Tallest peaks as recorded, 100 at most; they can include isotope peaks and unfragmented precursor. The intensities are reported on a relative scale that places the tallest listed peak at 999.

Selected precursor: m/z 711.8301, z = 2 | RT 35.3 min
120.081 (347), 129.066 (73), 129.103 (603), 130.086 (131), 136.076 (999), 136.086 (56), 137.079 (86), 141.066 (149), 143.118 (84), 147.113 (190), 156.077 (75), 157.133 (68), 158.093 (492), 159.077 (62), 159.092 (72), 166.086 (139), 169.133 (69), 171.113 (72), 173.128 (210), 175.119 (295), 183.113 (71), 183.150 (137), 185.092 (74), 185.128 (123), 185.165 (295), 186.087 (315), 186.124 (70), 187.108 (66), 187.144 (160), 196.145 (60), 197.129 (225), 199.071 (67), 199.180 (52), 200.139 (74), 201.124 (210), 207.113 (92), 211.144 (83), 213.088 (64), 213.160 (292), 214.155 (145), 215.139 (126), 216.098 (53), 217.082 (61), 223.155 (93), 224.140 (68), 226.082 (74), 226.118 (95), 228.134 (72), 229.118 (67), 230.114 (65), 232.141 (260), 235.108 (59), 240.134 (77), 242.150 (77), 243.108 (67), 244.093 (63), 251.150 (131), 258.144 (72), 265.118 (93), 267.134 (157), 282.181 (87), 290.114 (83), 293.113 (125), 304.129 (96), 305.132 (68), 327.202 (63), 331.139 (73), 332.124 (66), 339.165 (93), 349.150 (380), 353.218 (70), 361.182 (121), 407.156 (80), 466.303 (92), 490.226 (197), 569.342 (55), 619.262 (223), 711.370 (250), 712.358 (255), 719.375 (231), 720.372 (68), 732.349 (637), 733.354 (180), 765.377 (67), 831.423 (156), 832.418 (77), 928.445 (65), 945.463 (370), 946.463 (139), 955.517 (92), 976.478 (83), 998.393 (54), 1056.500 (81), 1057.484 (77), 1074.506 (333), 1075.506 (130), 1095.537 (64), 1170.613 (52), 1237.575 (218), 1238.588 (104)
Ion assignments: 175.119 is y1, 232.141 is y2, 361.182 is y3, 490.226 is y4, 619.262 is y5, 732.349 is y6, 831.423 is y7, 945.463 is y8, 1074.506 is y9, 1237.575 is y10, 186.087 is b2, 349.150 is b3, 928.445 is y8-NH3, 1056.500 is y9-H2O, 1057.484 is y9-NH3, 331.139 is b3-H2O, 332.124 is b3-NH3, 158.093 is a2, 327.202 is internal-NVL, 407.156 is internal-YEN, 136.076 is Y immonium, 137.079 is Y immonium isotope, 733.354 is y6 isotope, 946.463 is y8 isotope, 1075.506 is y9 isotope, 1238.588 is y10 isotope
Peptide call: NAYENVLEEEGR - 99%
Molecular formula: C59H91N17O24 | Error: +2.4 ppm | Matched intensity: 42% | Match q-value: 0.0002 | From protein: PDZK1-interacting protein 1 (Pdzk1ip1, Q9CQH0) | Position in protein: 97-108 | Protein's organism: Mus musculus | Measured neutral mass: 1421.646 Da

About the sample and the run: The biological source of the sample is Mus musculus. Sample details: material: kidney mitochondrial membranes; genotype: wild type; health: healthy; time: age 4-5 weeks. Protease for the digest: trypsin. Fragmentation by HCD; spectra measured on Q Exactive HF.